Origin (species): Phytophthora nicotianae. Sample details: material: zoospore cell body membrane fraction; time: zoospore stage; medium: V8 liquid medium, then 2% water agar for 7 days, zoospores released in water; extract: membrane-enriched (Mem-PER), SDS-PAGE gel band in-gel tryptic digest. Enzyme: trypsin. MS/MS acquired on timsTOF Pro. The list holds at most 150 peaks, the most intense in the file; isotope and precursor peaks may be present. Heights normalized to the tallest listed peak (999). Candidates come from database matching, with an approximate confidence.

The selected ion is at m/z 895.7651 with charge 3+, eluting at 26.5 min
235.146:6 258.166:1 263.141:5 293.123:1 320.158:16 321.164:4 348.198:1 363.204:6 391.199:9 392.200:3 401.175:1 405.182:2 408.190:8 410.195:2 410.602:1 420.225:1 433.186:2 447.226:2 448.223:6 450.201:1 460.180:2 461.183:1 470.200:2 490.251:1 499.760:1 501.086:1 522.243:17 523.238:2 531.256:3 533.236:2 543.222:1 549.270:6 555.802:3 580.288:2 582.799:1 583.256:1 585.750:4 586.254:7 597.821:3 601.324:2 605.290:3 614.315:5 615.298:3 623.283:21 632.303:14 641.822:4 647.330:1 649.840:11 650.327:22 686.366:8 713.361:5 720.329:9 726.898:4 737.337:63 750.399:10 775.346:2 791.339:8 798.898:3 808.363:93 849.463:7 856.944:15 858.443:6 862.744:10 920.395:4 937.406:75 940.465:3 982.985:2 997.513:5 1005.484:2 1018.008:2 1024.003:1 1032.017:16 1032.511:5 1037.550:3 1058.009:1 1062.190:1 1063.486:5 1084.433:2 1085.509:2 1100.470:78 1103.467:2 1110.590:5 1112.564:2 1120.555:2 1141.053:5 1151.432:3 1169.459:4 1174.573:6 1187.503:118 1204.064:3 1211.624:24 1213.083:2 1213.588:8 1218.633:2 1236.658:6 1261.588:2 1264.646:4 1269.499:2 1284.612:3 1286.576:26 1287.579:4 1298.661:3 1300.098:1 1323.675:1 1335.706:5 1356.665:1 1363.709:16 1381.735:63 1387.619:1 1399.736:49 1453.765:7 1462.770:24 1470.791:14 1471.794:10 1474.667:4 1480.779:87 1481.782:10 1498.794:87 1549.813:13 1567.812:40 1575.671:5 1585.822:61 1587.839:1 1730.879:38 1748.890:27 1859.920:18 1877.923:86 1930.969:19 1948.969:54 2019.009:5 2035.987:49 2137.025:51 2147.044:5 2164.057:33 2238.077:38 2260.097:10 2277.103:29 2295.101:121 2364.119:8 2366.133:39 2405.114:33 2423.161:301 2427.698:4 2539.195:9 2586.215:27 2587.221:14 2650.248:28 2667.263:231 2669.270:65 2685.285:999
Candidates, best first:
1) VYGAGTTPLHLTSTVSYEANTNSC[+71.0371]K	more likely than not, 70%
Marked peaks:
- y3, 408.190
- y5, 623.283
- y7, 808.363
- y8, 937.406
- y9, 1100.470
- y10, 1187.503
- y11, 1286.576
- y12, 1387.619
- y13, 1474.667
- y18, 2035.987
- y19, 2137.025
- y20, 2238.077
- y21, 2295.101
- y22, 2366.133
- y23, 2423.161
- y24, 2586.215
- y24^3+, 862.744
- b2, 263.141
- b3, 320.158
- b4, 391.199
- b5, 448.223
- b6, 549.270
- b10, 997.513
- b11, 1110.590
- b11^2+, 555.802
- b13, 1298.661
- b13^2+, 649.840
- b14, 1399.736
- b15, 1498.794
- b16, 1585.822
- b17, 1748.890
- b18, 1877.923
- b19, 1948.969
- b20^2+, 1032.017
- b21, 2164.057
- b24, 2539.195
- y7-17, 791.339
- y21-18, 2277.103
- y24-18^2+, 1284.612
- b6-18, 531.256
- b7-18, 632.303
- b10-18^2+, 490.251
- b15-18, 1480.779
- b16-18, 1567.812
- b17-18, 1730.879
- b18-18, 1859.920
- b19-18, 1930.969
- b21-17, 2147.044
- b22-18, 2260.097
- b24-17^2+, 1261.588
- a2, 235.146
- a4, 363.204
- a5, 420.225
- a15, 1470.791
- precursor, 2685.285
- b3 13C, 321.164
- b4 13C, 392.200
- b20^2+ 13C, 1032.511
- y11 13C, 1287.579
- a15 13C, 1471.794
- b15-18 13C, 1481.782
- y24 13C, 2587.221